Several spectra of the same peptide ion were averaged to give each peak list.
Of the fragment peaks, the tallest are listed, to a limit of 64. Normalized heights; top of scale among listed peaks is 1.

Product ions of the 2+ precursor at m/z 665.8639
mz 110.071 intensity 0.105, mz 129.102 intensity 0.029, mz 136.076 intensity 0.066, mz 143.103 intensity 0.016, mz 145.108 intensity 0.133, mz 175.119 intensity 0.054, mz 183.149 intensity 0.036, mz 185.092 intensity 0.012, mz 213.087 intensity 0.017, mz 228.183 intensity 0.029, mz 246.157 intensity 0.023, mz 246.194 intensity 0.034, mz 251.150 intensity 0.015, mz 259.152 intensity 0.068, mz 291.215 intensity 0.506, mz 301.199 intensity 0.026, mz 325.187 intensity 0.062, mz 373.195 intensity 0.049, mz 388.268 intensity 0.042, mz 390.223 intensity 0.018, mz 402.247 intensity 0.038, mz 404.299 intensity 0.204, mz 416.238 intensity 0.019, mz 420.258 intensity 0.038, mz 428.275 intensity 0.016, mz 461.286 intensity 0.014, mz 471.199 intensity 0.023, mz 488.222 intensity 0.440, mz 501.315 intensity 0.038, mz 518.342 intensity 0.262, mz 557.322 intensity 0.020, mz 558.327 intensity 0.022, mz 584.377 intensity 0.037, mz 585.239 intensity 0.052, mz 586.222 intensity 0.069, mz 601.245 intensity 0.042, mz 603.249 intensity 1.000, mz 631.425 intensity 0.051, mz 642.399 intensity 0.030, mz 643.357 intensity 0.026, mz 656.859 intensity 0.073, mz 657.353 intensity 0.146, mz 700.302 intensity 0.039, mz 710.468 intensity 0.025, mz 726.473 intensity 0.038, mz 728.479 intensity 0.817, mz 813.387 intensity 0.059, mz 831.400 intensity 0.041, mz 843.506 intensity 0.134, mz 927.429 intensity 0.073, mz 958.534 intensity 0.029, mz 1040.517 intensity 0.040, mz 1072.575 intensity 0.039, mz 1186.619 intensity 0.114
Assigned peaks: 291.215 y1 +K(+144.10), 404.299 y2 +I, 518.342 y3 +N, 631.425 y4 +I, 728.479 y5 +P, 843.506 y6 +D, 958.534 y7 +D, 1072.575 y8 +N, 259.152 b1 +(+144.10)-N, 373.195 b2 +N, 488.222 b3 +D, 603.249 b4 +D, 700.302 b5 +P, 813.387 b6 +I, 927.429 b7 +N, 1040.517 b8 +I, 501.315 y3-NH3, 471.199 b3-NH3, 585.239 b4-H2O, 586.222 b4-NH3, 656.859 p-H2O(2+), 657.353 p-NH3(2+), 185.092 internal DP-CO, 213.087 internal DP, 325.187 internal PIN, 145.108 cleaved tag
Shortlist:
- (+144.10)-NNDDPINIK(+144.10), very high, 99%
Matched intensity: 81%; Bond coverage: 8 of 8

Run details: The material is from Plasmodium falciparum. Dissociation method: HCD.